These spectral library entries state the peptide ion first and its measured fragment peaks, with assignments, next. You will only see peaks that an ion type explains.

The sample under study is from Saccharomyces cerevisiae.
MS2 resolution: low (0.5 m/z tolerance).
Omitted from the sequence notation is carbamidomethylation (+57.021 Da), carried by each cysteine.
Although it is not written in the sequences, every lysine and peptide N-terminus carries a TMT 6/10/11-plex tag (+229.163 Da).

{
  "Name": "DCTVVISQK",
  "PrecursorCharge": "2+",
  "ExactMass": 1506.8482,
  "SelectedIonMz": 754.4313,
  "mz": [345.1, 376.2, 477.2, 504.3, 578.5, 588.2, 591.3, 592.4, 606.2, 607.3, 704.3, 705.4, 745.6, 803.4, 804.5, 889.5, 902.5, 917.7, 1003.6, 1004.6, 1114.5, 1132.4, 1133.6, 1163.6, 1164.6],
  "int": [17.6, 19.9, 5.8, 17.7, 9.1, 2.8, 89.6, 3.6, 25.0, 1.8, 61.0, 70.1, 49.5, 53.2, 100.0, 4.4, 22.2, 66.4, 15.5, 15.8, 8.2, 6.7, 3.0, 28.5, 4.5],
  "assignment": ["b1", "y1", "a2", "y2", "a3", "b3-18", "y3", "y3 isotope", "b3", "b3 isotope", "y4", "b4", "precursor-18^2", "y5", "b5", "a6", "y6", "b6", "y7", "b7", "b8-18", "b8", "b8 isotope", "y8", "y8 isotope"]
}
Match confidence: firm

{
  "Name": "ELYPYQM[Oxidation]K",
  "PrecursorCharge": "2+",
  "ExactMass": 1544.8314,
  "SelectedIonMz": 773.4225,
  "mz": [376.1, 472.3, 607.3, 635.3, 732.5, 764.5, 911.6, 1074.5],
  "int": [10.2, 37.3, 13.2, 100.0, 16.9, 22.9, 77.9, 21.1],
  "assignment": ["y1", "b2", "a3", "b3", "b4", "precursor-18^2", "y5", "y6"]
}
Match confidence: firm

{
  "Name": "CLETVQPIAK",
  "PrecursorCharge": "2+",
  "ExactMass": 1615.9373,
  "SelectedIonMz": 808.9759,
  "mz": [362.3, 376.2, 390.2, 447.2, 503.2, 632.3, 633.3, 657.4, 658.4, 715.4, 733.4, 768.4, 785.5, 800.1, 814.4, 832.5, 884.5, 932.5, 985.6, 986.7, 1114.6, 1170.5, 1241.6],
  "int": [5.7, 11.9, 15.7, 17.0, 10.3, 34.0, 3.8, 100.0, 6.9, 7.4, 27.5, 18.6, 25.8, 36.8, 12.7, 31.7, 14.0, 6.4, 18.9, 3.7, 12.1, 12.0, 12.5],
  "assignment": ["a1", "y1", "b1", "y2", "b2", "b3", "b3 isotope", "y4", "y4 isotope", "b4-18", "b4", "y5-17", "y5", "precursor-18^2", "b5-18", "b5", "y6", "a6", "y7", "y7 isotope", "y8", "b8", "b9"]
}
Match confidence: firm

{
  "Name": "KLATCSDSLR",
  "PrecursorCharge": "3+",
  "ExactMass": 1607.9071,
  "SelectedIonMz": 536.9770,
  "mz": [294.2, 375.1, 376.2, 386.3, 472.2, 511.9, 516.9, 531.1, 617.9, 652.4, 661.3, 718.1, 838.3],
  "int": [3.8, 32.3, 3.5, 9.6, 2.7, 8.3, 7.0, 15.8, 100.0, 9.1, 25.9, 17.2, 5.9],
  "assignment": ["b1^2", "y3", "y3 isotope", "b3^2", "y4-18", "y9^2", "b5^2", "precursor-18^3", "b7^2", "b8-18^2", "b8^2", "b9^2", "y7"]
}
Match confidence: firm

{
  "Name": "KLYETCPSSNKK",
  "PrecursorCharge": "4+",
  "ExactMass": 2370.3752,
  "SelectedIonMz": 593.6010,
  "mz": [351.0, 432.6, 497.1, 560.2, 627.7, 640.3, 690.8, 733.6, 755.3, 893.4],
  "int": [13.2, 23.3, 45.9, 100.0, 42.1, 23.0, 42.3, 58.2, 31.3, 13.0],
  "assignment": ["b2^2", "b3^2", "b4^2", "y6^2", "b6^2", "y7^2", "y8^2", "y2", "y9^2", "y11^2"]
}
Match confidence: firm